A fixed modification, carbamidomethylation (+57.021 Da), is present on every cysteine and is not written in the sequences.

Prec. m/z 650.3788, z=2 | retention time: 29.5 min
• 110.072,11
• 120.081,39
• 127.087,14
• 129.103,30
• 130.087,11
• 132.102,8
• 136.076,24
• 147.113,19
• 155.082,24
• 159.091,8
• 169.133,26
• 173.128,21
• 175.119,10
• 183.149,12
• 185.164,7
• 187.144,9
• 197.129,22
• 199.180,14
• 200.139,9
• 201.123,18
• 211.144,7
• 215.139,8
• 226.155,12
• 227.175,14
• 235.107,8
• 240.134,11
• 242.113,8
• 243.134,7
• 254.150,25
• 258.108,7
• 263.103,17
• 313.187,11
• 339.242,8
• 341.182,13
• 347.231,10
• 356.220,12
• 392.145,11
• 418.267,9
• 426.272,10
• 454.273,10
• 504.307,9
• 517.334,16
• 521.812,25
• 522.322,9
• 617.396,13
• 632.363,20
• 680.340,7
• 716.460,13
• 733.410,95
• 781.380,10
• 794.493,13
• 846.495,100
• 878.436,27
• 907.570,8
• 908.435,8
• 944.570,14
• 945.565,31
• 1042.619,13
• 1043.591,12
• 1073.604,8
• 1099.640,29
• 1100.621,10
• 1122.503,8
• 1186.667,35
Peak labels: [(147.113, "y1+ +K"), (347.231, "y3+ +SL"), (418.267, "y4+ +A"), (517.334, "y5+ +V"), (632.363, "y6+ +D"), (733.410, "y7+ +T"), (846.495, "y8+ +I"), (945.565, "y9+ +V"), (1042.619, "y10+ +P"), (521.812, "y10++"), (1099.640, "y11+ +G"), (1186.667, "y12+ +S"), (201.123, "b2+ +IS"), (454.273, "b5+ +GPV"), (129.103, "y1-H2O+"), (130.087, "y1-NH3+"), (240.134, "b3-H2O+"), (173.128, "a2+"), (426.272, "a5+"), (127.087, "internal-GP-CO"), (155.082, "internal-GP"), (169.133, "internal-PV-CO"), (187.144, "internal-IT-CO"), (197.129, "internal-PV"), (215.139, "internal-IT"), (242.113, "internal-SGP"), (254.150, "internal-GPV"), (341.182, "internal-SGPV")]
Call: ISGPVITDVASLK (almost certain, 99%)
Bond coverage: 11 of 12 | Protein's organism: Saccharomyces cerevisiae | Observed mass: 1298.743 Da | Cleavage: one end was not made by the enzyme | Residues the ladder does not order: S11-L12

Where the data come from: The sample under study is from Saccharomyces cerevisiae. Sample details: material: affinity-purified protein complexes from cell lysate; medium: YPD rich medium; time: grown to OD600 1.0; extract: anti-FLAG or IgG bead affinity purification, on-bead trypsin digest. The protein sample was treated with trypsin for digestion. Precursors were fragmented using HCD; instrument: Q Exactive HF.